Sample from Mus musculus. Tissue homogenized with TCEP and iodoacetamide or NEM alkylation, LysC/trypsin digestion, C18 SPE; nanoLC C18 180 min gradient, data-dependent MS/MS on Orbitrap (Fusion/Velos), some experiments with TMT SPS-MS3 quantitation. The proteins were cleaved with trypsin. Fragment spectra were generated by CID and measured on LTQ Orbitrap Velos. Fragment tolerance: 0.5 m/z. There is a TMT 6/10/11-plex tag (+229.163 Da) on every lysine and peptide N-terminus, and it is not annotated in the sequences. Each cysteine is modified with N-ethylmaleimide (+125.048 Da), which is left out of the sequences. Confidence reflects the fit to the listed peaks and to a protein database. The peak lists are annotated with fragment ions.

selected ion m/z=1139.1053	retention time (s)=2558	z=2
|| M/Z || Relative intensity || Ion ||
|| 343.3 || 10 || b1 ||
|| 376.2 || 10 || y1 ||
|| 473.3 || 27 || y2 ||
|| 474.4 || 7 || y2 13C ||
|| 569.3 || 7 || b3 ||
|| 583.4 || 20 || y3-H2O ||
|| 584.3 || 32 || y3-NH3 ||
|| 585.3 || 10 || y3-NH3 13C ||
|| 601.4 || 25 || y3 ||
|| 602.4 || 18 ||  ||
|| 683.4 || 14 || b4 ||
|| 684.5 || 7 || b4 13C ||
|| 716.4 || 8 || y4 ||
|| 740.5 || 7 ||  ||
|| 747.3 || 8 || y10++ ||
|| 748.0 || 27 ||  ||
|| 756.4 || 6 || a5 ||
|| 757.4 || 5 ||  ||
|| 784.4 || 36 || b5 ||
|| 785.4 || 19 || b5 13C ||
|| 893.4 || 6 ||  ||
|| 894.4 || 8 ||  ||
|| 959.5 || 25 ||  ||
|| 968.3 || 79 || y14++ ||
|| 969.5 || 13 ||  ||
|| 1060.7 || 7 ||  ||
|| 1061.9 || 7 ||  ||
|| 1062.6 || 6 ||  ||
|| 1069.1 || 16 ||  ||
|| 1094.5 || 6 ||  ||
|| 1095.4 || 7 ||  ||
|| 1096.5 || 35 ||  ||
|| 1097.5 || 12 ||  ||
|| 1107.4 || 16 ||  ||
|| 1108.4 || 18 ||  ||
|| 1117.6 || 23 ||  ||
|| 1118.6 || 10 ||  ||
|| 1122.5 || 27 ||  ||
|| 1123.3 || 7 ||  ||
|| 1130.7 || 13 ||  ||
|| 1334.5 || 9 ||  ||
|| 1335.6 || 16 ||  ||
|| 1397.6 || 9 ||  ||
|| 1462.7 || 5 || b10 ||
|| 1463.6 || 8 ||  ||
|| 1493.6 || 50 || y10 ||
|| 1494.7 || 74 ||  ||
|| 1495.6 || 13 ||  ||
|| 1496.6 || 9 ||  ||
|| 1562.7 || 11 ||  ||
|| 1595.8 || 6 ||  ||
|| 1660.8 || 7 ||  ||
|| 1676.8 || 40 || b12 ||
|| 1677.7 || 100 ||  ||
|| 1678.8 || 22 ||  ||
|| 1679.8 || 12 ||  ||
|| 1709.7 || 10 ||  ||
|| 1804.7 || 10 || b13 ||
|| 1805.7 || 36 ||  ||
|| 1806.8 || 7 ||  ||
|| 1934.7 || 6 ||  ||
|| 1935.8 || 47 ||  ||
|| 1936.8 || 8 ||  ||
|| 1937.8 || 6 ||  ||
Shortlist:
1. LPENTPPCQQVDQPK | high
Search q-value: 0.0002
From protein: mRNA cap guanine-N(7) methyltransferase (Rnmt, Q9D0L8)
Protein positions: 30-44
Precursor neutral mass: 2276.196 Da
Residues the ladder does not order: P2-E3, P6-Q10